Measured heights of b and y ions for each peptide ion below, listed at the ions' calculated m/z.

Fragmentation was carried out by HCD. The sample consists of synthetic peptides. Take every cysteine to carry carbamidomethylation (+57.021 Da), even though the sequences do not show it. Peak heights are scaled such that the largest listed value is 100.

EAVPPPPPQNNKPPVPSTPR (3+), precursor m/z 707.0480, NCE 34
175.1190	13	y1
201.0870	40	b2
272.1717	2	y2
279.1557	5	y5^2
300.1554	3	b3
377.2163	4	y7^2
425.7427	76	y8^2
489.7902	2	y9^2
557.3042	43	y5
716.3888	20	y13^2
753.4254	39	y7
764.9152	56	y14^2
813.4415	100	y15^2
850.4781	93	y8
861.9680	49	y16^2
910.4943	18	y17^2
978.5731	5	y9
1431.7703	8	y13
1528.8230	8	y14
1625.8759	4	y15

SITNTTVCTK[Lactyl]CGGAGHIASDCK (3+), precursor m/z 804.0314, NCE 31
147.1128	11	y1
201.1234	100	b2
302.1711	33	b3
416.2140	8	b4
517.2617	17	b5
536.7457	9	y11^2
618.3093	2	b6
887.4040	16	y8
997.9401	6	y18^2
1015.4626	11	y10
1072.4840	6	y11

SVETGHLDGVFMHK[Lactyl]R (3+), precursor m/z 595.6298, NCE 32
175.1190	47	y1
187.1077	69	b2
256.6506	23	y3^2
306.1428	7	b6^2
322.1709	35	y4^2
362.6848	3	b7^2
375.2350	13	y2
445.2393	92	y6^2
498.2433	16	b10^2
512.2939	52	y3
587.8055	23	y9^2
611.2784	13	b6
643.3344	36	y4
656.3350	23	y10^2
684.8457	4	y11^2
724.3624	8	b7
735.3695	34	y12^2
799.8908	61	y13^2
849.4250	100	y14^2
889.4713	12	y6
896.4108	6	b9
946.4927	42	y7
1061.5197	20	y8
1174.6038	24	y9

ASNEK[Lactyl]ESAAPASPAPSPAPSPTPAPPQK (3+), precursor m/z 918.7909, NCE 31
147.1128	23	y1
159.0764	4	b2
235.1421	6	y4^2
273.1194	1	b3
275.1714	2	y2
372.2242	11	y3
402.1619	7	b4
418.2372	16	y8^2
469.2769	100	y4
480.7171	4	b9^2
510.2797	59	y10^2
529.2435	23	b10^2
540.3140	12	y5
545.7982	1	y11^2
594.3246	24	y12^2
602.2780	14	b5
637.3668	28	y6
637.8406	4	y13^2
686.3670	34	y14^2
721.8856	10	y15^2
731.3206	16	b6
738.4145	1	y7
740.8494	3	b15^2
770.4119	10	y16^2
813.9279	9	y17^2
818.3527	6	b7
835.4672	21	y8
868.4103	2	b18^2
889.3898	17	b8
897.9729	19	y19^2
933.4915	8	y20^2
960.4269	55	b9
1019.5520	65	y10
1090.5891	4	y11
1143.5479	3	b24^2
1187.6418	46	y12
1215.5488	5	b12
1274.6740	3	y13
1371.7267	24	y14
1383.6387	14	b14
1442.7638	2	y15
1480.6914	1	b15

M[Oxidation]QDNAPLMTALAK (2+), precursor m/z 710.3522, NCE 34
147.1128	26	y1
218.1499	20	y2
276.1013	18	b2
331.2340	12	y3
391.1282	12	b3
402.2711	18	y4
422.7517	4	y8^2
503.3188	17	y5
505.1711	7	b4
576.2083	17	b5
634.3593	19	y6
747.4433	4	y7
844.4961	100	y8
915.5332	20	y9
1029.5762	17	y10
1144.6030	34	y11

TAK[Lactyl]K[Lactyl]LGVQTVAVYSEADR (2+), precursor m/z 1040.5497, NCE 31
175.1190	38	y1
290.1459	3	y2
361.1830	8	y3
373.2082	56	b3
505.2511	7	y9^2
573.3243	60	b4
577.2576	36	y5
686.4083	40	b5
740.3210	38	y6
839.3893	25	y7
842.4982	29	b7
910.4265	61	y8
953.4938	51	b17^2
954.5073	24	y16^2
990.0258	6	y17^2
1009.4949	35	y9
1071.6045	8	b9
1110.5426	53	y10
1238.6012	20	y11
1394.6910	100	y13
1507.7751	13	y14
1707.8912	3	y15

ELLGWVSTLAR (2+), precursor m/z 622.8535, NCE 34
175.1190	18	y1
243.1339	43	b2
246.1561	4	y2
356.2180	3	b3
413.2395	3	b4
460.2878	8	y4
547.3198	60	y5
599.3188	3	b5
646.3882	82	y6
832.4676	36	y7
889.4890	100	y8
1002.5731	45	y9

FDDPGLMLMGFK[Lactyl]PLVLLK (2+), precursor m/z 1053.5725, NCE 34
147.1128	46	y1
260.1969	18	y2
373.2809	37	y3
378.1296	18	b3
472.3493	21	y4
532.2038	22	b5
645.2878	39	b6
682.4861	100	y6
776.3284	26	b7
882.6023	18	y7
889.4124	15	b8
1086.6921	25	y9
1217.7327	27	y10
1224.5427	22	b11
1330.8167	11	y11

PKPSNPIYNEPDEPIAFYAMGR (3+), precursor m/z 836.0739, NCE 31
175.1190	17	y1
226.1550	29	b2
232.1404	7	y2
311.1714	9	b6^2
323.2078	1	b3
363.1809	15	y3
367.7134	2	b7^2
410.2398	2	b4
434.2180	24	y4
506.2665	9	b9^2
513.2655	32	y9^2
524.2827	28	b5
570.7878	11	b10^2
597.2814	34	y5
619.3142	4	b11^2
621.3355	4	b6
676.8277	19	b12^2
683.8267	3	y12^2
734.4196	22	b7
741.3490	6	b13^2
744.3497	55	y6
789.8754	13	b14^2
815.3868	88	y7
881.9360	2	b16^2
886.9011	1	y15^2
897.4828	18	b8
928.4709	31	y8
943.4431	5	y16^2
991.9695	1	y17^2
1011.5258	9	b9
1025.5237	100	y9
1037.0018	1	b18^2
1072.5204	4	b19^2
1140.5684	27	b10
1154.5663	17	y10
1205.0808	2	y21^2
1269.5933	11	y11
1352.6481	4	b12
1366.6460	40	y12
1481.6907	9	b13
1495.6886	1	y13
1609.7316	2	y14